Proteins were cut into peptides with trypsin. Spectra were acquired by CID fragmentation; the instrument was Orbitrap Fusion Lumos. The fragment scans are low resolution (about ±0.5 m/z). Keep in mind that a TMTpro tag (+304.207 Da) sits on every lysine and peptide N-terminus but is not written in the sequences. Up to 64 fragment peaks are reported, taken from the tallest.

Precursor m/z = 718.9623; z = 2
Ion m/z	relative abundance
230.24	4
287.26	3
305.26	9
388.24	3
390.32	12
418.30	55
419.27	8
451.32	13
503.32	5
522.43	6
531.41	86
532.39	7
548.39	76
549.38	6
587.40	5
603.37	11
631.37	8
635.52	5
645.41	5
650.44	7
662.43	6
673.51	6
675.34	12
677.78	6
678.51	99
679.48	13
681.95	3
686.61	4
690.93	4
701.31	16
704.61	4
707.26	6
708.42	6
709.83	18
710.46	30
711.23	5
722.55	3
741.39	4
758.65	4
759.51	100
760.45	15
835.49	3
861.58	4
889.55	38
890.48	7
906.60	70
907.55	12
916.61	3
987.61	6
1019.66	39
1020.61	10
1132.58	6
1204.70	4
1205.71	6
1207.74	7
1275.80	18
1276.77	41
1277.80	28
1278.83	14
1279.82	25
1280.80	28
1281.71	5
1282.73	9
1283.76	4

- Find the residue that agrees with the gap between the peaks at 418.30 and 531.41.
  The gap equals 113.11 and corresponds to leucine or isoleucine (L/I), which has a residue mass of 113.08.

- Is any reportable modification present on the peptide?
  Negative.

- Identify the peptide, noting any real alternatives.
  LIFPNPK - confident

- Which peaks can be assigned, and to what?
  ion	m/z
a(1)	390.32
b(1)	418.30
b(1) 13C	419.27
y(1)	451.32
a(2)	503.32
b(2)	531.41
b(2) 13C	532.39
y(2)	548.39
y(2) 13C	549.38
y(3)-NH3	645.41
a(3)	650.44
y(3)	662.43
b(3)	678.51
b(3) 13C	679.48
prec-H2O++	709.83
y(4)	759.51
y(4) 13C	760.45
a(5)	861.58
b(5)	889.55
b(5) 13C	890.48
y(5)	906.60
y(5) 13C	907.55
y(6)	1019.66
y(6) 13C	1020.61

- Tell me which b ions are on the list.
  b1, b2, b3 and b5.

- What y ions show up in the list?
  y1, y2, y3, y4, y5 and y6.

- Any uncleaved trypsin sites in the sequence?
  No, none.

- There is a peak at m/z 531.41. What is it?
  That's b(2) at m/z 531.41, in other words the first 2 residues (LI), charge 1+.